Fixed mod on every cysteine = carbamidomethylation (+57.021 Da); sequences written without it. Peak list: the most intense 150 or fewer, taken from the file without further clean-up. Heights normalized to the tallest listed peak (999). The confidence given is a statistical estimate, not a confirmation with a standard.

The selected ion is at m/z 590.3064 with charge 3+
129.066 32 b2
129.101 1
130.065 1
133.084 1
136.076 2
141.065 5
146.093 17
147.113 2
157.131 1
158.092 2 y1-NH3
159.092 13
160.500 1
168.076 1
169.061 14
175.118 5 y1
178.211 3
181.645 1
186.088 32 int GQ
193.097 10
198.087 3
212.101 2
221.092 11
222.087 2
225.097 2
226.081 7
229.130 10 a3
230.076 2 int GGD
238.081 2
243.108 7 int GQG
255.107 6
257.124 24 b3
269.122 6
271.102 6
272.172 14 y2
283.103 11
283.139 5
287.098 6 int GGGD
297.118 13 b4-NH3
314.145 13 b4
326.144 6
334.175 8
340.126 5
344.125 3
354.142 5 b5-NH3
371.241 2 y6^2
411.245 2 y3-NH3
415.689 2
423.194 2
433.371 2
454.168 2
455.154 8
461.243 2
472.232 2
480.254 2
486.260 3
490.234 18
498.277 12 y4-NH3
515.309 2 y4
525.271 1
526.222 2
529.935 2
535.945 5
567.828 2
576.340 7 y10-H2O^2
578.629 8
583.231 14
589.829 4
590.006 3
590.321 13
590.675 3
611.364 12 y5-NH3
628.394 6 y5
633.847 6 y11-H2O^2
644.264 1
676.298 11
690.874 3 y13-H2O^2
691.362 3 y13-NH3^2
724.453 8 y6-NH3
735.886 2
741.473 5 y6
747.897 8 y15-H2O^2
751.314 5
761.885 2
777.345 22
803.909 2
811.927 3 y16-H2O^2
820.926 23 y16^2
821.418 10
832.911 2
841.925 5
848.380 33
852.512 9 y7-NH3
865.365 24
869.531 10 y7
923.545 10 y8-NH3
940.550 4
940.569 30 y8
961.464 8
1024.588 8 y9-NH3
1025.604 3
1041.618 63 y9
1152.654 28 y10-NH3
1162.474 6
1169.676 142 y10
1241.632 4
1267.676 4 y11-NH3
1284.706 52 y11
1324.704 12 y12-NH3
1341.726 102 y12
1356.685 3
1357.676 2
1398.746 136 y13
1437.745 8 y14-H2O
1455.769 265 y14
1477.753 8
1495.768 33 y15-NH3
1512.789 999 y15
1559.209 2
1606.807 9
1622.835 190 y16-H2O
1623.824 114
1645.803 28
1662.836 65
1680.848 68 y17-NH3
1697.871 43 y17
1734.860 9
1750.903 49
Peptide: AGQGGGGDQTAQLLSRPR - 99%
Mods: none
Molecular formula: C71H121N27O26
Precursor mass error: -0.1 ppm
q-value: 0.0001
Protein's organism: Trichoplusia ni
Neutral mass: 1767.897 Da

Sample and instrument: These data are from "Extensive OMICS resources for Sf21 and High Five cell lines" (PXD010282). The study covers Spodoptera frugiperda and Trichoplusia ni. Experimental condition: strain: High Five; material: cells; extract: tryptic peptides, high pH reversed-phase prefractionated; method: MaxQuant Andromeda peak list, HCD FTMS. The digesting enzyme was trypsin. Multiply charged fragments may be listed at their singly charged m/z, since the data were charge-deconvoluted.